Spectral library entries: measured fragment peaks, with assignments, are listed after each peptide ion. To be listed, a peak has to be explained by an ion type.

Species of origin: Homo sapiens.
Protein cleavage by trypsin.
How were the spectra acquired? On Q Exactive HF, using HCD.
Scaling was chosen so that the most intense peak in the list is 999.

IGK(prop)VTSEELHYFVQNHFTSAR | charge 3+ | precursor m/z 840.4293
175.12 | 159 (y1)
242.15 | 201 (internal GK(prop))
341.22 | 118 (internal GK(prop)V)
355.23 | 999 (b3)
426.31 | 74 (a4)
434.24 | 83 (y4)
454.31 | 83 (b4)
581.30 | 118 (y5)
685.33 | 110 (y11 2+)
753.87 | 221 (y12 2+)
810.41 | 105 (y13 2+)
832.40 | 145 (y7)
874.93 | 83 (y14 2+)
939.45 | 62 (y15 2+)
939.96 | 91 (y15 2+ isotope)
960.46 | 286 (y8)
974.46 | 55 (y16-NH3 2+)
982.97 | 257 (y16 2+)
1024.99 | 151 (y17-NH3 2+)
1033.49 | 844 (y17 2+)
1059.54 | 175 (y9)
1074.52 | 88 (y18-NH3 2+)
1083.03 | 541 (y18 2+)
1175.09 | 74 (y19 2+)
1195.08 | 52 (y20-NH3 2+)
1203.61 | 240 (y20 2+)
1206.60 | 403 (y10)
1369.67 | 357 (y11)
1506.73 | 164 (y12)
Confidence in the match: good

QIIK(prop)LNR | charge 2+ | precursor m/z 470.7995
84.04 | 61 (immonium Q-NH3)
86.10 | 681 (immonium L/I)
101.07 | 44 (a1)
112.09 | 38 (immonium R-NH3)
175.12 | 264 (y1)
214.16 | 387 (a2)
224.14 | 205 (b2-H2O)
225.12 | 43 (b2-NH3)
242.15 | 109 (b2)
270.22 | 47 (internal IK(prop)-CO)
272.14 | 54 (y2-NH3)
289.16 | 245 (y2)
293.69 | 109 (y4 2+)
298.21 | 87 (internal IK(prop))
337.22 | 56 (b3-H2O)
338.21 | 30 (b3-NH3)
350.23 | 180 (y5 2+)
355.23 | 49 (b3)
385.22 | 43 (y3-NH3)
402.25 | 485 (y3)
461.80 | 999 (parent-H2O 2+)
521.34 | 38 (b4-H2O)
522.33 | 39 (b4-NH3)
569.34 | 43 (y4-NH3)
586.37 | 617 (y4)
699.45 | 785 (y5)
812.53 | 41 (y6)
Confidence in the match: good

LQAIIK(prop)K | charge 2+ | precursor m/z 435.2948
84.05 | 14 (immonium Q-NH3)
84.08 | 70 (immonium K-NH3)
86.10 | 999 (immonium L/I)
101.07 | 14 (immonium Q)
129.10 | 27 (y1-H2O)
130.09 | 18 (y1-NH3)
147.11 | 36 (y1)
157.13 | 106 (internal AI-CO)
185.13 | 57 (internal AI)
200.10 | 12 (internal QA)
214.16 | 27 (a2)
225.12 | 117 (b2-NH3)
242.15 | 253 (b2)
279.21 | 14 (y4 2+)
298.21 | 100 (internal IK(prop))
313.19 | 81 (b3)
313.23 | 21 (y2-H2O)
331.24 | 287 (y2)
411.30 | 20 (internal IIK(prop))
444.32 | 193 (y3)
482.33 | 36 (internal AIIK(prop))
557.40 | 86 (y4)
628.44 | 318 (y5)
739.47 | 58 (y6-NH3)
756.50 | 21 (y6)
Confidence in the match: good

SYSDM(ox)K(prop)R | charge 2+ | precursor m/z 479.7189
136.08 | 174 (immonium Y)
175.12 | 60 (y1)
203.07 | 11 (internal SD)
223.11 | 999 (a2)
251.10 | 109 (b2)
338.14 | 11 (b3)
354.67 | 26 (y5 2+)
359.24 | 26 (y2)
427.20 | 12 (y6-H2O 2+)
436.20 | 21 (y6 2+)
442.28 | 65 (y3-CH4SO)
470.72 | 12 (parent-H2O 2+)
506.28 | 71 (y3)
557.31 | 51 (y4-CH4SO)
621.30 | 80 (y4)
644.34 | 351 (y5-CH4SO)
690.33 | 17 (y5-H2O)
691.32 | 10 (y5-NH3)
708.34 | 406 (y5)
Confidence in the match: good